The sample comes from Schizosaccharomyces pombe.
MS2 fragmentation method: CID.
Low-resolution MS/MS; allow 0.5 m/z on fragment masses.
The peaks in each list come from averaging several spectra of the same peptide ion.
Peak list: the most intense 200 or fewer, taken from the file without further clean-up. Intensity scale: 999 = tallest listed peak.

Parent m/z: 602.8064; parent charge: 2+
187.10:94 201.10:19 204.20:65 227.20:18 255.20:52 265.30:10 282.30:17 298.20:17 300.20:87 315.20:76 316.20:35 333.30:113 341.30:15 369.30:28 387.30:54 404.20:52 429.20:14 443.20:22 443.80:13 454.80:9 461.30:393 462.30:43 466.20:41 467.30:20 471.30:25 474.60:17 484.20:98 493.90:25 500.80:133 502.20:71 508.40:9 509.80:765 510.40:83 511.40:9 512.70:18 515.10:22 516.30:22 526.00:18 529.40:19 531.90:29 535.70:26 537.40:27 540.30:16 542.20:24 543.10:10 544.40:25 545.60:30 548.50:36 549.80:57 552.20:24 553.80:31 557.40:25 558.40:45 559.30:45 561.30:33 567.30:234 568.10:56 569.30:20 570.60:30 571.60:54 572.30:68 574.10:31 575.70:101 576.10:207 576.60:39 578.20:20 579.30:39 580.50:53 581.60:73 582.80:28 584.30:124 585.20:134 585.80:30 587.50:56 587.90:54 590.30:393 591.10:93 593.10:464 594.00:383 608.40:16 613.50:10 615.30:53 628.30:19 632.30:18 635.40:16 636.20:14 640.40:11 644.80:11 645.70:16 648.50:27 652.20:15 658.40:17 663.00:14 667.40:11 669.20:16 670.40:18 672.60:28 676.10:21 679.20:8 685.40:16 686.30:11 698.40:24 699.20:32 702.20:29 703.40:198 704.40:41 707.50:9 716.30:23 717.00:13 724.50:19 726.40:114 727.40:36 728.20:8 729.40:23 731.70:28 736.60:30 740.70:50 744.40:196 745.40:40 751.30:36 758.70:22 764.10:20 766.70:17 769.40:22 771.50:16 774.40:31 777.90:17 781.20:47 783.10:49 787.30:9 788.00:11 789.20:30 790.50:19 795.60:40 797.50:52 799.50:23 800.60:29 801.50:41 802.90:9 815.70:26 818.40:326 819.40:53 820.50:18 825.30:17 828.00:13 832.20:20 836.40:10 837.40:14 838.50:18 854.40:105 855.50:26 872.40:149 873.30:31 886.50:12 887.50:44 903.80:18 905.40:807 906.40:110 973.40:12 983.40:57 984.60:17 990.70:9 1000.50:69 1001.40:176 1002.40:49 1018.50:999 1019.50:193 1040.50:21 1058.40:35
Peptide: SVLSDLEGAEGK (0.99)
Monoisotopic mass: 1203.5983 Da; Source protein: Heat shock protein 78, mitochondrial (hsp78, O74402); Position in protein: 194-205; Taxon: Schizosaccharomyces pombe
Peak labels: [(187.10, "b2"), (204.20, "y2"), (300.20, "b3"), (315.20, "y3-H2O"), (333.30, "y3"), (369.30, "b4-H2O"), (404.20, "y4"), (443.20, "y5-H2O"), (461.30, "y5"), (462.30, "y5 iso1"), (484.20, "b5-H2O"), (500.80, "y10-H2O 2+"), (502.20, "b5"), (509.80, "y10 2+"), (572.30, "y6-H2O"), (590.30, "y6"), (615.30, "b6"), (703.40, "y7"), (704.40, "y7 iso1"), (726.40, "b7-H2O"), (727.40, "b7-H2O iso1"), (744.40, "b7"), (745.40, "b7 iso1"), (818.40, "y8"), (819.40, "y8 iso1"), (854.40, "b9-H2O"), (855.50, "b9-H2O iso1"), (872.40, "b9"), (873.30, "b9 iso1"), (905.40, "y9"), (906.40, "y9 iso1"), (1000.50, "y10-H2O"), (1001.40, "b10"), (1002.40, "b10 iso1"), (1018.50, "y10"), (1019.50, "y10 iso1"), (1040.50, "b11-H2O")]